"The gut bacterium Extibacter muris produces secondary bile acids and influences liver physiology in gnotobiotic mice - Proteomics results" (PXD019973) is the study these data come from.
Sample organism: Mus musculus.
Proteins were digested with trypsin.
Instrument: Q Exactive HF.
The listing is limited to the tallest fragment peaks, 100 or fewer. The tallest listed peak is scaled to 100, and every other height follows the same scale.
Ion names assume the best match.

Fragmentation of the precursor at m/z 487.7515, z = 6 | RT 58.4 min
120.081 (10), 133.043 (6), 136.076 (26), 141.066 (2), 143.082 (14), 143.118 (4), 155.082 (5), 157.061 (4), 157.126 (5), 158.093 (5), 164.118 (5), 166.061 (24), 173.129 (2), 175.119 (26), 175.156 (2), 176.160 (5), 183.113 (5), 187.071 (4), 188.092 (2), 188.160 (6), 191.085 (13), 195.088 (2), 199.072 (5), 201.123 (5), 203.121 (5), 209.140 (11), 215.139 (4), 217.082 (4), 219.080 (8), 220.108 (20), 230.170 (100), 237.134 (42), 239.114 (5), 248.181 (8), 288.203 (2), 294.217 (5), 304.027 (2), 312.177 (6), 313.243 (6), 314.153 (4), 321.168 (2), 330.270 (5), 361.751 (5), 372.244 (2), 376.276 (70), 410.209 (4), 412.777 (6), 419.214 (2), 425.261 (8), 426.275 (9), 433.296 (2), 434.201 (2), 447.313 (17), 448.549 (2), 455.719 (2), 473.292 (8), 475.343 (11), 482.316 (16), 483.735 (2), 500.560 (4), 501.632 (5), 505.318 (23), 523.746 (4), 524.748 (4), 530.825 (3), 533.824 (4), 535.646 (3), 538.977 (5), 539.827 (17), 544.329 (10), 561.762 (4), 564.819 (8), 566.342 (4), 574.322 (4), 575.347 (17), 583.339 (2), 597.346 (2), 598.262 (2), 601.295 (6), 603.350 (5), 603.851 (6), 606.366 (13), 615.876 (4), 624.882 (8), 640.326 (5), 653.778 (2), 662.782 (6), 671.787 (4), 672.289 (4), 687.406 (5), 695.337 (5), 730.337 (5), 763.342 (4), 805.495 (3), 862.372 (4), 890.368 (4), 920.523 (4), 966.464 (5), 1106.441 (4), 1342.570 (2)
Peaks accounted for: y1+ 376.276, y2+ 505.318, y3+ 606.366, y4++ 482.316, y5++ 539.827, y6++ 575.347, y7++ 624.882, b2+ 237.134, b7++ 419.214, b8+ 966.464, b8++ 483.735, b11+ 1342.570, b11++ 671.787, y5-H2O++ 530.825, y6-H2O++ 566.342, y7-H2O++ 615.876, b7-H2O++ 410.209, b10-H2O++ 598.262, b11-H2O++ 662.782, a2+ 209.140, internal-ADK[TMT6plex] 544.329, C(cam) immonium 133.043, cleaved tag 230.170, b11++ 13C 672.289
Candidate: VHTVRDEEC[Carbamidomethyl]SELSMVADK[TMT6plex]TEK[TMT6plex]
Confidence in the match: 99%
Mods: carbamidomethylation on C9, a TMT 6/10/11-plex tag on K18 and a TMT 6/10/11-plex tag on K21
Chemical formula: C116[13C]8H207N31[15N]2O43S2
Matched intensity: 45%
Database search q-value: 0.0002
Residues the ladder does not order: V1-H2, T3-E7, C9-E11, L12-M14